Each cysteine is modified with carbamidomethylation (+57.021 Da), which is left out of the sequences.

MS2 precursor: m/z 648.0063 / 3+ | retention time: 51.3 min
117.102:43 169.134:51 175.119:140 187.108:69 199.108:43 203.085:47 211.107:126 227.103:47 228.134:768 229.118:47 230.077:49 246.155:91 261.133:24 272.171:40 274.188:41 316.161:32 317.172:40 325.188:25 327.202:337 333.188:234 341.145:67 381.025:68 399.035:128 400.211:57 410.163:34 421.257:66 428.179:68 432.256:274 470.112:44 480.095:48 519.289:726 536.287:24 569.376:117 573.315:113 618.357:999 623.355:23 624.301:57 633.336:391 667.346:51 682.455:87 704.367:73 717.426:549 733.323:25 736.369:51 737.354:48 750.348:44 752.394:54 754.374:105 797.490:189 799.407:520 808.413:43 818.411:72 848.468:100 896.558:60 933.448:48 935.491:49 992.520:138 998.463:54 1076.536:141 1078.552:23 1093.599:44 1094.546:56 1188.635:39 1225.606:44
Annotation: 175.119: y1; 246.155: y2; 333.188: y3; 432.256: y4; 519.289: y5; 618.357: y6; 717.426: y7; 848.468: y8; 935.491: y9; 992.520: y10; 1188.635: y12; 808.413: y16(2+); 228.134: b2; 327.202: b3; 667.346: b6; 754.374: b7; 1094.546: b11; 316.161: y3-NH3; 799.407: y16-H2O(2+); 211.107: b2-NH3; 736.369: b7-H2O; 737.354: b7-NH3; 1076.536: b11-H2O; 187.108: int(VS); 199.108: int(PE-CO); 227.103: int(PE); 325.188: int(QVP); 341.145: int(PEN); 428.179: int(PENS); 624.301: int(PENSPV)
Suggested sequence: VQVPENSPVGSMVVSVSAR
Estimated probability: 99%
Modifications: none; Molecular formula: C82H140N24O28S; Theoretical neutral mass: 1940.9990 Da; Bonds covered: 14 of 18; Protein: Protocadherin beta-7 (PCDHB7, Q9Y5E2); Residues: 249-267; Taxon: Homo sapiens; Observed mass: 1940.997 Da; Order not shown by the fragments: V1-Q2, P4-N6, P8-V9

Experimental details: The material is from Homo sapiens. Proteins were subjected to digestion with trypsin. Fragmentation was done with HCD.